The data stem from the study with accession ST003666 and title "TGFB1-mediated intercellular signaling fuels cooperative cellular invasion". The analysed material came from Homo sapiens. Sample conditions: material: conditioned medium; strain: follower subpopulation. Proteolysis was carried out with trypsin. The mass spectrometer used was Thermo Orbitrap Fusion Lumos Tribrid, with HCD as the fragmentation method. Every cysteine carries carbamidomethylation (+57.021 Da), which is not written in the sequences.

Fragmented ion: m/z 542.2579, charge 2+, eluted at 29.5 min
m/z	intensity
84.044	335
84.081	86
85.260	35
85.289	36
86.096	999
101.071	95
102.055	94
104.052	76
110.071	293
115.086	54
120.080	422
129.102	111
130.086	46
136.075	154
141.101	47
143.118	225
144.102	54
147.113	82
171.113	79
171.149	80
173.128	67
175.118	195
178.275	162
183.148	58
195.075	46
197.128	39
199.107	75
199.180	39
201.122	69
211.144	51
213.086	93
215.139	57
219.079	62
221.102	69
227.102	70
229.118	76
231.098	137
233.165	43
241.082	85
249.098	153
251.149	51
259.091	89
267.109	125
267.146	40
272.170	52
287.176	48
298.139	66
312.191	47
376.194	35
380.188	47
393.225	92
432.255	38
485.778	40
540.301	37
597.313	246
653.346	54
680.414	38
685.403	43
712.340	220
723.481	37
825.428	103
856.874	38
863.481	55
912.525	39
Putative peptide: EEIDGFFAR
Reliability: firm, 99%
Mods: none
Elemental formula: C49H70N12O16
Share of listed intensity explained: 48%
Source protein: Sulfhydryl oxidase 1 (QSOX1, O00391)
Location: 174-182
Species: Homo sapiens
Fragment assignments:
84.044: immonium E-H2O
86.096: immonium L/I
102.055: a(1)
120.080: immonium F
175.118: y(1)
201.122: int. ID-CO
229.118: int. ID
231.098: a(2)
241.082: b(2)-H2O
259.091: b(2)
376.194: y(3)-NH3
393.225: y(3)
540.301: y(4)
597.313: y(5)
712.340: y(6)
825.428: y(7)